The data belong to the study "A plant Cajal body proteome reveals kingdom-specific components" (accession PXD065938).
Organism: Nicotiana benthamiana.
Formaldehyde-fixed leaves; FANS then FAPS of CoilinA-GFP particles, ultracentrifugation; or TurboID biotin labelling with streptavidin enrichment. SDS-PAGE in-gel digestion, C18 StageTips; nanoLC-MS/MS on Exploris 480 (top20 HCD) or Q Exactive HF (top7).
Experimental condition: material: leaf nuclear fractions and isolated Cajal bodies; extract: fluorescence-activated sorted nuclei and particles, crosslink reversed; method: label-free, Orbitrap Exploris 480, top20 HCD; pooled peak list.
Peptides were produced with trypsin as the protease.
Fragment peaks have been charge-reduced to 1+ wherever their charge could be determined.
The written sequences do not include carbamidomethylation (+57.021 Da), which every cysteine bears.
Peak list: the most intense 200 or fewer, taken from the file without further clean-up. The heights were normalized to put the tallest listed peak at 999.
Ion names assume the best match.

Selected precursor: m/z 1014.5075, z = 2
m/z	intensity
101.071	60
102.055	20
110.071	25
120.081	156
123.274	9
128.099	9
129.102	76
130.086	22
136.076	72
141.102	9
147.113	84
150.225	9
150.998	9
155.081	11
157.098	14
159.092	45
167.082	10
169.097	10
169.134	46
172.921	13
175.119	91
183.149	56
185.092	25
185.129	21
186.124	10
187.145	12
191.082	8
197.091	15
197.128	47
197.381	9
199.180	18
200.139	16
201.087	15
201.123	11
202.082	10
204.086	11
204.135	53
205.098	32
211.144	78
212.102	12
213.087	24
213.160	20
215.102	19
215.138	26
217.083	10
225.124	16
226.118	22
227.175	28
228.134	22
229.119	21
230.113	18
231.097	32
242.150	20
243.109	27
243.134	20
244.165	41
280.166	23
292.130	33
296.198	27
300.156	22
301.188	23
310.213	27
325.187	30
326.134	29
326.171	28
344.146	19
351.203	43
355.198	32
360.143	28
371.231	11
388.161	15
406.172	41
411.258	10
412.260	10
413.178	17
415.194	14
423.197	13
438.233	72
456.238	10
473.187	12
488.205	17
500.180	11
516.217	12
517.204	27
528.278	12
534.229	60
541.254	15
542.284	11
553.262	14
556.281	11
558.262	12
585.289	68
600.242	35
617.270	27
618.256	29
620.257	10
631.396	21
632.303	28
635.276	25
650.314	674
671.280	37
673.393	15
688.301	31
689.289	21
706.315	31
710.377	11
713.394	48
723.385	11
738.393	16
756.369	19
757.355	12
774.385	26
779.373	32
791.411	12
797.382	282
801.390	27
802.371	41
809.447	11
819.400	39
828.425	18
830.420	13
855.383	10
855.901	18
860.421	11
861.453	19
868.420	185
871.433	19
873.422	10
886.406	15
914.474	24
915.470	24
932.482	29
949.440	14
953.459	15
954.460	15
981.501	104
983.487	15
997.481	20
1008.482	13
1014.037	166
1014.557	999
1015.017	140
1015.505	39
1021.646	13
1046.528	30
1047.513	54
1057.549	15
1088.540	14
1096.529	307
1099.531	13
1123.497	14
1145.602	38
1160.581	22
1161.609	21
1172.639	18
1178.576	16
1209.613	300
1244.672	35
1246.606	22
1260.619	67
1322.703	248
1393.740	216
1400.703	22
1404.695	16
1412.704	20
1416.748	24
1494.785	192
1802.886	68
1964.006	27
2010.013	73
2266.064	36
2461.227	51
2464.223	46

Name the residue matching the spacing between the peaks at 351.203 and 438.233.
They sit 87.030 apart, and that matches serine (S) (residue mass 87.032).

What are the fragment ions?
650.314	y6
1096.529	y10
1209.613	y11
797.382	y7
1322.703	y12
1393.740	y13
1494.785	y14
868.420	y8
120.081	immonium F
981.501	y9
147.113	y1
129.102	y1-H2O
438.233	y4
534.229	b5
101.071	immonium Q
1047.513	b10
204.135	y2
351.203	y3
406.172	b4
802.371	b8-NH3
819.400	b8
292.130	b3
205.098	b2
779.373	y7-H2O
688.301	b7-H2O
706.315	b7
618.256	b6-NH3
932.482	b9
632.303	y6-H2O
227.175	internal-LL
243.109	internal-NQ
517.204	b5-NH3
617.270	b6-H2O
801.390	b8-H2O
185.092	internal-PD-CO
635.276	b6
915.470	b9-H2O isotope
914.474	b9-H2O
213.087	internal-PD
300.156	internal-DLA
130.086	y1-NH3
185.129	internal-AL
689.289	b7-NH3
229.119	internal-LD
199.180	internal-LL-CO
230.113	internal-QT
388.161	b4-H2O
553.262	y5
415.194	internal-NQTA
516.217	b5-H2O
212.102	internal-QT-H2O
201.123	internal-LD-CO
202.082	internal-SN
186.124	y2-H2O

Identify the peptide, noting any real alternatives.
FGSNQTALLDLAFPDSFGK
Estimated probability: 0.99

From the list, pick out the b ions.
b2, b3, b4, b5, b6, b7, b8, b9 and b10.

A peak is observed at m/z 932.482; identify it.
That peak, m/z 932.482, is b9: the first 9 residues (FGSNQTALL), charge 1+.